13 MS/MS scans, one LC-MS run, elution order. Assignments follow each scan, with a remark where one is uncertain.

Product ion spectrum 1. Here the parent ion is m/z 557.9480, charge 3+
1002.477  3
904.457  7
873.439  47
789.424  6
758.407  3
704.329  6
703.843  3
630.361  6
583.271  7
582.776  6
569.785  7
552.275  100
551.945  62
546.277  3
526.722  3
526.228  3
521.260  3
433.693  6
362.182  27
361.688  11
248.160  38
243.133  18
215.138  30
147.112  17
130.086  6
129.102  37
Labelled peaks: y1 at 147.11, y2 at 248.16, y7 at 789.42, y8 at 904.46, y9 2+ at 521.26, y10 2+ at 569.79, y1-H2O at 129.10, y1-NH3 at 130.09, b7-NH3 2+ at 433.69, b9-H2O 2+ at 526.23, b9-NH3 2+ at 526.72, b10-H2O 2+ at 582.78, b10-NH3 2+ at 583.27, b12-H2O 2+ at 703.84, b12-NH3 2+ at 704.33, precursor-H2O 3+ at 551.95, precursor-NH3 3+ at 552.28, internal EI-CO at 215.14, internal EI at 243.13
Proposed peptides:
1. QYKNPHN[Deamidated]GEIIETK [85%]
Intensity explained: 78%
Protein's organism: Pseudomonas putida

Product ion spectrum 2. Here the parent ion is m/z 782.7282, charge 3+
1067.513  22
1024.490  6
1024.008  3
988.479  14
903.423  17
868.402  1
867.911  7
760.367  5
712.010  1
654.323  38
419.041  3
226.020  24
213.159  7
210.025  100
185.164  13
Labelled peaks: y10 2+ at 654.32, y12 2+ at 760.37, y14 2+ at 867.91, y15 2+ at 903.42, y17 2+ at 988.48, y18 2+ at 1024.01, y19 2+ at 1067.51, y19 3+ at 712.01, b2 at 213.16, a2 at 185.16
Proposed peptides:
1. VLSAGIATNPN[Deamidated]HRPQQDELER [85%]
Intensity explained: 49%
Protein's organism: Pseudomonas putida

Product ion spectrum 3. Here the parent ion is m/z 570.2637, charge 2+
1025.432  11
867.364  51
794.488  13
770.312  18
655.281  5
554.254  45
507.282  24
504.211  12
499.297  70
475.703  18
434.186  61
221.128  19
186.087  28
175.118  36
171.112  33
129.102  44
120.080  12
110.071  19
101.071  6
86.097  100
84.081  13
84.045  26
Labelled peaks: y1 at 175.12, y5 at 655.28, y6 at 770.31, y7 at 867.36, y7 2+ at 434.19, y9 at 1025.43, b2 at 171.11, y8-H2O 2+ at 475.70, y9-H2O 2+ at 504.21, imm(L/I) at 86.10
Proposed peptides:
1. IGTPDDYAMR isolated at M+1 [99%]
Intensity explained: 52%
Protein's organism: Pseudomonas putida

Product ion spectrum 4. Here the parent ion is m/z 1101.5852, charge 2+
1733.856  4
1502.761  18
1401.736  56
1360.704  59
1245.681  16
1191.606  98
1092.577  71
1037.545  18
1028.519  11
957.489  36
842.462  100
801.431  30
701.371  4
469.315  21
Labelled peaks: y4 at 469.32, y7 at 842.46, y8 at 957.49, y10 at 1191.61, y12 at 1401.74, y12 2+ at 701.37, b8 at 801.43, b12 at 1245.68, b13 at 1360.70, b16 at 1733.86, precursor-H2O 2+ at 1092.58
Proposed peptides:
1. IASITDVTPIPHN[Deamidated]GC[Carbamidomethyl]RPPKK [90%]
Intensity explained: 91%
Protein's organism: Pseudomonas putida

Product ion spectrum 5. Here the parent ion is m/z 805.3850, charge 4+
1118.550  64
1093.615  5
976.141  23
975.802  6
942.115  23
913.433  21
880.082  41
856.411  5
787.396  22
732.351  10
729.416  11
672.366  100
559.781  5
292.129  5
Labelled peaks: y6 at 672.37, y7 at 787.40, y10 at 1118.55, y10 2+ at 559.78, y22 3+ at 856.41, y23 3+ at 880.08, y25 3+ at 942.12, y26 3+ at 975.80, b3 at 292.13, y26 3+ isotope at 976.14
Proposed peptides:
1. AGYTSVAEFHYVHHDQAGKPYADPAELSR isolated at M+2 [90%]
Intensity explained: 86%
Protein's organism: Pseudomonas putida

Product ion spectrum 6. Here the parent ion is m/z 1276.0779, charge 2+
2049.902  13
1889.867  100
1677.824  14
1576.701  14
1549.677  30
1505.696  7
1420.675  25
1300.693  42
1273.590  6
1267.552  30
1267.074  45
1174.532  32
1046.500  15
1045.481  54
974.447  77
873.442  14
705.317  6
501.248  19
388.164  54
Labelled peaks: y7 at 705.32, y10 at 974.45, y11 at 1045.48, y12 at 1174.53, y13 at 1273.59, y14 at 1420.68, y15 at 1549.68, y16 at 1677.82, y18 at 1889.87, y19 at 2049.90, b3 at 388.16, b4 at 501.25, b12 at 1505.70, b13 at 1576.70, precursor-NH3 2+ at 1267.07
Proposed peptides:
1. MQQLC[Carbamidomethyl]PDKEFVEAPTAGNGAAC[Carbamidomethyl]R isolated at M+1 [99%]
Intensity explained: 83%
Protein's organism: Pseudomonas putida

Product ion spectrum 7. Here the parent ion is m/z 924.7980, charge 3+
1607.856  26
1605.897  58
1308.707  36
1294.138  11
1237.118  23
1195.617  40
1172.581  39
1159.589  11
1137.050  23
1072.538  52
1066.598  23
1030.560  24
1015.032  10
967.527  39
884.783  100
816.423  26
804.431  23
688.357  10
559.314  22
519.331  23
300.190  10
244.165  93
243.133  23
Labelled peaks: y5 at 559.31, y6 at 688.36, y7 at 816.42, y9 at 1030.56, y10 at 1159.59, y18 2+ at 1015.03, y19 2+ at 1072.54, y20 2+ at 1137.05, y21 2+ at 1172.58, y22 2+ at 1237.12, b3 at 300.19
Proposed peptides:
1. SVLEAEN[Deamidated]SAEREALLETLQEGQQVK [85%]
Intensity explained: 34%
Protein's organism: Pseudomonas putida

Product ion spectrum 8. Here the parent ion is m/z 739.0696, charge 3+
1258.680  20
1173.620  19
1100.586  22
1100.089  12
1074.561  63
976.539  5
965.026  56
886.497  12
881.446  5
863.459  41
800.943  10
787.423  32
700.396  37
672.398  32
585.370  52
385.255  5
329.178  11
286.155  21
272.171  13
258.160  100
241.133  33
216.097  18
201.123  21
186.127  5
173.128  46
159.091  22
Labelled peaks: y5 at 585.37, y6 at 672.40, y7 at 787.42, y8 at 886.50, y10 at 1074.56, y11 at 1173.62, y15 2+ at 800.94, y18 2+ at 965.03, b2 at 286.16, a2 at 258.16, internal IS-CO at 173.13, internal IS at 201.12, internal SQ at 216.10, internal SQL at 329.18, imm(W) at 159.09
Proposed peptides:
1. WVSQLLADKVGMVDSPLISR isolated at M+1 [90%]
Intensity explained: 72%
Protein's organism: Pseudomonas putida

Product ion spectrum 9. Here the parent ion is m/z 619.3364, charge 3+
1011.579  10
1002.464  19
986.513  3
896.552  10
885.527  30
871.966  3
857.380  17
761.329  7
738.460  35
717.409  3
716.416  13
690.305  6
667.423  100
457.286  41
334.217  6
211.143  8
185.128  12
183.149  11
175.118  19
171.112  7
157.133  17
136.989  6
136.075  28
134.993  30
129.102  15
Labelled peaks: y1 at 175.12, y4 at 457.29, y6 at 667.42, y6 2+ at 334.22, y7 at 738.46, y8 at 885.53, b2 at 171.11, b8 at 857.38, internal AL-CO at 157.13, internal PL-CO at 183.15, internal AL at 185.13, internal PL at 211.14
Proposed peptides:
1. LGDEEIEALFAPLPGKR isolated at M+1 [90%]
Intensity explained: 66%
Protein's organism: Pseudomonas putida

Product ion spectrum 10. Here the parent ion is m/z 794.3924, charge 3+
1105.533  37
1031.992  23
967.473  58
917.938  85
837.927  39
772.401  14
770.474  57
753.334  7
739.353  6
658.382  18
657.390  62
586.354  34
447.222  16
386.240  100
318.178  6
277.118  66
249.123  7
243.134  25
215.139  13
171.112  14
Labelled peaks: y15 2+ at 772.40, y16 2+ at 837.93, y17 2+ at 917.94, y18 2+ at 967.47, y19 2+ at 1031.99, y20 2+ at 1105.53, b2 at 171.11, b3 at 318.18, b4 at 447.22, internal FE-CO at 249.12, internal FE at 277.12
Proposed peptides:
1. AVFEVC[Carbamidomethyl]MEVAQAIVRDGEGATK isolated at M+1 [90%]
Intensity explained: 53%
Protein's organism: Pseudomonas putida

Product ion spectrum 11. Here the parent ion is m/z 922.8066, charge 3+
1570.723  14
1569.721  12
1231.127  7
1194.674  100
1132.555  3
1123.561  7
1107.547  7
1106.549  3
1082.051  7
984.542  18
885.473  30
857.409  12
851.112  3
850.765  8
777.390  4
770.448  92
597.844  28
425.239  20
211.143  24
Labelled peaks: y7 at 770.45, y8 at 885.47, y9 at 984.54, y11 at 1194.67, y11 2+ at 597.84, b14 at 1569.72, internal PL at 211.14, internal PLVD at 425.24, b14 isotope at 1570.72
Proposed peptides:
1. SKDGSLYWVDSTMVPLVDPLTGQVR isolated at M+3 [60%]

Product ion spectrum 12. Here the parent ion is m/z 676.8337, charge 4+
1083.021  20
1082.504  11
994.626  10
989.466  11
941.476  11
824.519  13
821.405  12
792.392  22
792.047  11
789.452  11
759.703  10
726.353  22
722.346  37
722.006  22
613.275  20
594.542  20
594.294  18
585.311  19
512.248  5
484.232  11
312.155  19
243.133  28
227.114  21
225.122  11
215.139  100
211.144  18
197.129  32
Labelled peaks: y2 at 227.11, y4 at 484.23, y5 at 613.28, y6 at 726.35, y8 at 941.48, y10 2+ at 585.31, y18 2+ at 1082.50, y18 3+ at 722.01, y19 3+ at 759.70, y20 3+ at 792.05, y20 4+ at 594.29, b2 at 243.13, b17 2+ at 989.47, b2-H2O at 225.12, b3-H2O at 312.16, a2 at 215.14, internal PL at 211.14, internal PLWD at 512.25, y20 4+ isotope at 594.54, y18 3+ isotope at 722.35
Proposed peptides:
1. ELSPLWDMYKDGVDISKIEWAAH isolated at M+1 [80%]
2. ELSPLWDM[Oxidation]FKDGVDISKIEWAAH isolated at M+1 [10%]
The fragments do not clearly separate these candidates.

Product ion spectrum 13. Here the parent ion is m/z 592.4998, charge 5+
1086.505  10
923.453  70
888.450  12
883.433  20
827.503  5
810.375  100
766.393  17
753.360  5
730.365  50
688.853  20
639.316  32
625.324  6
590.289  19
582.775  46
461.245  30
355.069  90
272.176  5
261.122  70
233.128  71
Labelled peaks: y4 at 461.25, y5 at 590.29, y6 at 753.36, y7 at 810.38, y8 at 923.45, y9 at 1086.51, b10 2+ at 582.78, b11 2+ at 639.32, b12 2+ at 688.85, b16 2+ at 888.45, b13-H2O 2+ at 730.37, b14-NH3 2+ at 766.39, internal PY-CO at 233.13, internal PY at 261.12
Proposed peptides:
1. C[Pyro-carbamidomethyl]RELVEHSIGLVTALNPYIGYENATR [30%]

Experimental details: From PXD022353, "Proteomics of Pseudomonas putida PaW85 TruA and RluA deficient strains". The sample derives from Pseudomonas putida KT2440. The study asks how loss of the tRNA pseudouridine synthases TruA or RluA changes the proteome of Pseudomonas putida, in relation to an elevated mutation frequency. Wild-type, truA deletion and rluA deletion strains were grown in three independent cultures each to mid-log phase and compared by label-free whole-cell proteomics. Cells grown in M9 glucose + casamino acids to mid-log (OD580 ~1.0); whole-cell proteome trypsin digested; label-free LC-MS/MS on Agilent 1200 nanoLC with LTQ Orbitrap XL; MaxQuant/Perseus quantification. Proteins were cut into peptides with trypsin. The instrument used was LTQ Orbitrap XL.